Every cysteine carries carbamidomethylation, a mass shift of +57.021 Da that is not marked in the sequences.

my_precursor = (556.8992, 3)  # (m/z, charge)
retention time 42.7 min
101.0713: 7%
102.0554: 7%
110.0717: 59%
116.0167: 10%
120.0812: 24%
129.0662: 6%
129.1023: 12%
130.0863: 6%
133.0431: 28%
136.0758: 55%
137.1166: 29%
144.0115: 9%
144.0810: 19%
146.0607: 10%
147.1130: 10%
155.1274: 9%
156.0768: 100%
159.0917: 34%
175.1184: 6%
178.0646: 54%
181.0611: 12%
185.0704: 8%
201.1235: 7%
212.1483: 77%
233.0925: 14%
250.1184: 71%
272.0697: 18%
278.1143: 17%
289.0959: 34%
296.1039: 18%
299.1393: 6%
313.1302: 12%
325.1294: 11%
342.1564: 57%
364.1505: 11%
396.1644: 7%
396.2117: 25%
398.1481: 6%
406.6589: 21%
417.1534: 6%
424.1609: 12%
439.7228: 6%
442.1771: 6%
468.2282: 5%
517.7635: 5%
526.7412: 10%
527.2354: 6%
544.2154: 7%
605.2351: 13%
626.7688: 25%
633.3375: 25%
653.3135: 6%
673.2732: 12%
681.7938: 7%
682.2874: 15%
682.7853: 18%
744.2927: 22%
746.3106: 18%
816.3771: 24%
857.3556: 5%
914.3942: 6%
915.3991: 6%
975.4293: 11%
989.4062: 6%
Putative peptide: CQQGSGHGIAESDWH (confidence 0.99)
Modifications: only the fixed ones | Bond coverage: 8 of 14 | Species: Homo sapiens | Precursor neutral mass: 1667.676 Da | Residues the ladder does not order: C1-Q2, G4-H7, A10-E11, S12-D13
Fragment annotation: 156.0768 y1, 110.0717 imm(H), 342.1564 y2, 159.0917 imm(W), 289.0959 b2, 133.0431 a1, 626.7688 y12++, 744.2927 y6, 406.6589 b8++, 746.3106 y14-NH3++, 682.7853 y13-NH3++ M+1, 272.0697 b2-NH3, 682.2874 y13-NH3++, 101.0713 imm(Q), 544.2154 y4, 102.0554 imm(E), 681.7938 y13-H2O++, 398.1481 b8-NH3++, 417.1534 b3, 915.3991 y8 M+1, 914.3942 y8

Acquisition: Material from Homo sapiens was analysed. Conditions of this sample: material: formalin-fixed paraffin-embedded tumor tissue; clinical group: diffuse large B-cell lymphoma; mixed: patient tumor and super-SILAC cell line standard; extract: tryptic peptides, strong anion exchange fractionation. Spectra were acquired by HCD fragmentation.